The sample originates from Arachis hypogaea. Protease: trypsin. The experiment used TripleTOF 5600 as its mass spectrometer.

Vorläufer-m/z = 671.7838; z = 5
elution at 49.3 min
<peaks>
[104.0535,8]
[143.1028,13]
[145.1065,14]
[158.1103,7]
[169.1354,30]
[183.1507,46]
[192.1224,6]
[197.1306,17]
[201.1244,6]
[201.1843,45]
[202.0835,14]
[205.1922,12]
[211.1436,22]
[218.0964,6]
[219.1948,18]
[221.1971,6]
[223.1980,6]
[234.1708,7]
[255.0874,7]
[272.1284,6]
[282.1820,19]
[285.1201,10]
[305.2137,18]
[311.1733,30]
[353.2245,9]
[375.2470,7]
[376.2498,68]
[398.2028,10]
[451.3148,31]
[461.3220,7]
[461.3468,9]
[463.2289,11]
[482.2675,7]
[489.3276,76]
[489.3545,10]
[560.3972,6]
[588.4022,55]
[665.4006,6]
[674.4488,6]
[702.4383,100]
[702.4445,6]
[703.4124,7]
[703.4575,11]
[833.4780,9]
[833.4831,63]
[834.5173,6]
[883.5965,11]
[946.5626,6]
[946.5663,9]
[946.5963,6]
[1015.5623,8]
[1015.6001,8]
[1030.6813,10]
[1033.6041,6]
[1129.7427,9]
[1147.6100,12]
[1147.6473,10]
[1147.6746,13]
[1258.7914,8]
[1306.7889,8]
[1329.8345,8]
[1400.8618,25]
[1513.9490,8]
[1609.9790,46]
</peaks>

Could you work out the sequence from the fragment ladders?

The neutral mass of the precursor (m/z 671.7838, 5+) is 3353.883 Da.

y ions: C-terminus first, starting mass water plus a proton (19.018):
y1 451.3148: +432.2970 = K(+304.21)
y3 1030.6813: +579.3665 = possibly F + K(+304.21)
y4 1129.7427: +99.0614 = V
y5 1258.7914: +129.0487 = E
y6 1329.8345: +71.0431 = A
y7 1400.8618: +71.0273 = A
y8 1513.9490: +113.0872 = L/I
MH+ - last y ion: 1840.94 = a gap (residues unknown)

Start at 1.007 (a proton) and follow the b series from the N-terminus:
b1 376.2498: +375.2425 = A with the terminal +304.21
b2 489.3276: +113.0778 = L/I
b3 588.4022: +99.0746 = V
b4 702.4445: +114.0423 = N
b5 833.4831: +131.0386 = M
b6 946.5663: +113.0832 = L/I
b7 1033.6041: +87.0378 = S
b8 1147.6473: +114.0432 = N

From b 1147.6473, y 1513.9490 and the neutral mass: 694.30 = a gap (residues unknown)

Together the steps give [iTRAQ8plex]-ALVNMLSN(694.30 Da)LAAEV(579.3665 Da)K[iTRAQ8plex], with each open stretch written as its mass. I and L are not distinguished.

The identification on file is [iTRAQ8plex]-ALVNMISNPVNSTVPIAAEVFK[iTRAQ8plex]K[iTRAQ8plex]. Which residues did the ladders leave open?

PVNSTVP weighs 694.365, for the gap of 694.30.
FK[iTRAQ8plex] weighs 579.369, for the gap of 579.3665.
The whole peptide comes to 3353.951 Da, against 3353.883 measured.

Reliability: firm, 99%
Fragment ions: y1 +K[iTRAQ8plex] (451.3148), y3 +FK[iTRAQ8plex] (1030.6813), y4 +V (1129.7427), y5 +E (1258.7914), y6 +A (1329.8345), y7 +A (1400.8618), y8 +I (1513.9490), b1 +[iTRAQ8plex]-A (376.2498), b2 +L (489.3276), b3 +V (588.4022), b4 +N (702.4445), b5 +M (833.4831), b6 +I (946.5663), b7 +S (1033.6041), b8 +N (1147.6473), b7-H2O (1015.6001), a2 (461.3468), a3 (560.3972), a4 (674.4488), int(PIA) (282.1820), int(SNPV) (398.2028), imm. M (104.0535), cleaved tag (305.2137)